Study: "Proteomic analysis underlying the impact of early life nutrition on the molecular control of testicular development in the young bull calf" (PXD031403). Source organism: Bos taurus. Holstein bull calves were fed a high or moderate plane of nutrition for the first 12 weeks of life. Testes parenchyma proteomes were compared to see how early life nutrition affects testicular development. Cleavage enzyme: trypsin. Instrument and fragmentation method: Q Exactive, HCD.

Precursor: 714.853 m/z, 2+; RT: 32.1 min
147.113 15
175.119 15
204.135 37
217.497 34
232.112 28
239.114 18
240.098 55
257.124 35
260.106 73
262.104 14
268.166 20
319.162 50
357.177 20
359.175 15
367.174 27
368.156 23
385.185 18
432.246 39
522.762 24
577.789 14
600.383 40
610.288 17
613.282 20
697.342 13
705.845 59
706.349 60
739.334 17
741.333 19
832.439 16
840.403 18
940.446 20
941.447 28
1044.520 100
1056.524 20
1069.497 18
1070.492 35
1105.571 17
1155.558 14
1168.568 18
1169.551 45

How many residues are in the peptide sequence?
Length: 13 residues.

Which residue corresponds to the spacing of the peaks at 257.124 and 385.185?
That is a gap of 128.061, so it matches glutamine (Q) (residue mass 128.059).

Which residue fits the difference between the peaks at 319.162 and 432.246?
Peak-to-peak difference 113.084; matches leucine or isoleucine (L/I), residue mass 113.084.

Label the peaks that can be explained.
y1 +K 147.113; y2 +G 204.135; y3 +N(+0.98) 319.162; y4 +L 432.246; y8 832.439; y10 +PD 1044.520; y10++ 522.762; b2 +QQ 257.124; b3 +Q 385.185; y11-NH3 1155.558; y11-H2O++ 577.789; b2-H2O 239.114; b2-NH3 240.098; b3-H2O 367.174; b3-NH3 368.156; parent-H2O++ 705.845; int(PDTEAV) 613.282; parent-H2O++ 13C 706.349

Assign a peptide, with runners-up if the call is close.
QQQPDTEAVLN(+0.98)GK (high, 99%)

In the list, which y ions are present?
y1, y2, y3, y4, y8 and y10.

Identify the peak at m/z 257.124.
The ion b2 gives the peak at m/z 257.124; it corresponds to the first 2 residues (QQ), charge 1+.

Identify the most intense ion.
m/z 1044.520 = y10; the last 10 residues (PDTEAVLNGK), charge 1+.